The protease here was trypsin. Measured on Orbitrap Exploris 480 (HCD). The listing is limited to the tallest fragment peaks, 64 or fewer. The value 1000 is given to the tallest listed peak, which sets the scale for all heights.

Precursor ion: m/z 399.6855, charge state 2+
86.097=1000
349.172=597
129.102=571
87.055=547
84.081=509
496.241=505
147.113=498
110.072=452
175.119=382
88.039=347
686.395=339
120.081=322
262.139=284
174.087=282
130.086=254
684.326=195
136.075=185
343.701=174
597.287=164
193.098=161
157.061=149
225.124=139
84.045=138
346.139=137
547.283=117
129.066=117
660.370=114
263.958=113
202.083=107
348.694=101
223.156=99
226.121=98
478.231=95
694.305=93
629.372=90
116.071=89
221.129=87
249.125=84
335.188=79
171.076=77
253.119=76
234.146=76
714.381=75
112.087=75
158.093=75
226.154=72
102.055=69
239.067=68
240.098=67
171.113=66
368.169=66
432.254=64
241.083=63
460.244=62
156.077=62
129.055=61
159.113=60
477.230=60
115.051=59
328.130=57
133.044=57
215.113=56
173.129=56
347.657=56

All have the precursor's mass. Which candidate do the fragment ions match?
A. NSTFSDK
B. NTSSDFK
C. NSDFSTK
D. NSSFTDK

Which one? A, NSTFSDK. Series b and y, matched ions: 7 for A, 3 for B, 5 for C and 5 for D.

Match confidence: 99%
Annotated peaks:
m/z 147.113: y1
m/z 262.139: y2
m/z 349.172: y3
m/z 496.241: y4
m/z 597.287: y5
m/z 684.326: y6
m/z 202.083: b2
m/z 129.102: y1-H2O
m/z 130.086: y1-NH3
m/z 478.231: y4-H2O
m/z 87.055: a1
m/z 174.087: a2
m/z 84.081: imm(K-NH3)
m/z 88.039: imm(D)
m/z 120.081: imm(F)